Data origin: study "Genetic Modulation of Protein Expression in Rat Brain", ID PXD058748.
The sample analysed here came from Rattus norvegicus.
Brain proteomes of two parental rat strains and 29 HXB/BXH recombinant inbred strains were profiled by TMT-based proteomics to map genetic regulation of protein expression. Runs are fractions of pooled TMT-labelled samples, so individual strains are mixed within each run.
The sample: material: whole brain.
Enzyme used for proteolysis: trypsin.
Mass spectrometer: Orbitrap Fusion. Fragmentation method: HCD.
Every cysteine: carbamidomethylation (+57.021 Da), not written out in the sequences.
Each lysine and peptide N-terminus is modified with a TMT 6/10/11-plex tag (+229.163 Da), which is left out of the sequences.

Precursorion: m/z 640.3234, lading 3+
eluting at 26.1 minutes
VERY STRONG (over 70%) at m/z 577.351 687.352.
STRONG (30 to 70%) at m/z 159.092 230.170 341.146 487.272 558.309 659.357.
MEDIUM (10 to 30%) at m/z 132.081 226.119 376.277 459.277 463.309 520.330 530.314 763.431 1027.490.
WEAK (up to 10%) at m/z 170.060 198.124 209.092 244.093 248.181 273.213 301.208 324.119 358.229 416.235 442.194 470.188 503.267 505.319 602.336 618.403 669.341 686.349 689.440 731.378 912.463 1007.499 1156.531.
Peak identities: 376.277 (y1); 463.309 (y2); 520.330 (y3); 577.351 (y4); 763.431 (y5); 1007.499 (y7); 301.208 (b1); 358.229 (b2); 487.272 (b3); 558.309 (b4); 687.352 (b5); 912.463 (b7); 1027.490 (b8); 1156.531 (b9); 669.341 (b5-H2O); 273.213 (a1); 459.277 (a3); 530.314 (a4); 659.357 (a5); 198.124 (internal PQ-CO); 226.119 (internal PQ); 244.093 (internal QD); 341.146 (internal PQD); 470.188 (internal EPQD); 159.092 (imm. W); 230.170 (intact tag)
Leading candidate: AGEAEPQDEWGGSK (0.99)
Mods: only the fixed ones
Mass error: +0.5 ppm
Bond coverage: 12 of 13
Protein match: Neurabin-1 (Ppp1r9a, O35867)
Position in protein: 166-179
Species: Rattus norvegicus
Precursor neutral mass: 1917.948 Da
Residues the ladder does not order: P6-Q7
Probably mixed in: ADSVEQQDGAALEK (3+, m/z 640.34): 416.235 (b2); 503.267 (b3); 505.319 (y2); 602.336 (b4); 618.403 (y3); 689.440 (y4); 731.378 (b5)